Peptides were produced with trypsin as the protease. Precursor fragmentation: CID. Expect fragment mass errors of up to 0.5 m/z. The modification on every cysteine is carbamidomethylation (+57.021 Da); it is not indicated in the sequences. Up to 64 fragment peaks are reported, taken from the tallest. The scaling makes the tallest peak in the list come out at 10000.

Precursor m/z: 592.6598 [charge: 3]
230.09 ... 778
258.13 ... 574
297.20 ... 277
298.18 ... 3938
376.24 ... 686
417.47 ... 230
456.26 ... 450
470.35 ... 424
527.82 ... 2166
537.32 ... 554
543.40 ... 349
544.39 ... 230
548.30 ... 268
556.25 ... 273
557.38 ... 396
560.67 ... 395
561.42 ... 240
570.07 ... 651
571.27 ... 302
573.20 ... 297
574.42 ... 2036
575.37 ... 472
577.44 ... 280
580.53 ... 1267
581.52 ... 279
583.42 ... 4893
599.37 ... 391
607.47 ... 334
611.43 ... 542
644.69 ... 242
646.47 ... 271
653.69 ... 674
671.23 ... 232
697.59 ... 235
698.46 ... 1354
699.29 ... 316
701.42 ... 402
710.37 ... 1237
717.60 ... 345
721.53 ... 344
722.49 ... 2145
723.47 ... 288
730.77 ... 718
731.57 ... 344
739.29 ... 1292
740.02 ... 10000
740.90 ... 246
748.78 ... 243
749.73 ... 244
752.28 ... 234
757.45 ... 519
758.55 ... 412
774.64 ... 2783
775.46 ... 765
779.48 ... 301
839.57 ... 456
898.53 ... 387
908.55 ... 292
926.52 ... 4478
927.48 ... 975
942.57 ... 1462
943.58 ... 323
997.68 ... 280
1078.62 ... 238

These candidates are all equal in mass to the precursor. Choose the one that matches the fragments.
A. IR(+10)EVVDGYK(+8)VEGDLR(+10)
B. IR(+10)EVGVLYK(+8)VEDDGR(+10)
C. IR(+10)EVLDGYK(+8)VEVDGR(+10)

A - IR(+10)EVVDGYK(+8)VEGDLR(+10). Match counts for b and y ions: 15 for A, 3 for B and 3 for C.

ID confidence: 0.99
Explained peaks: 298.18 y2, 470.35 y4, 527.82 y9^2+, 580.53 b10-H2O^2+, 599.37 y5, 607.47 b5, 698.46 y6, 699.29 y6 iso1, 722.49 b6, 723.47 b6 iso1, 740.02 b13^2+, 779.48 b7, 942.57 b8, 943.58 b8 iso1, 997.68 y8, 1078.62 b9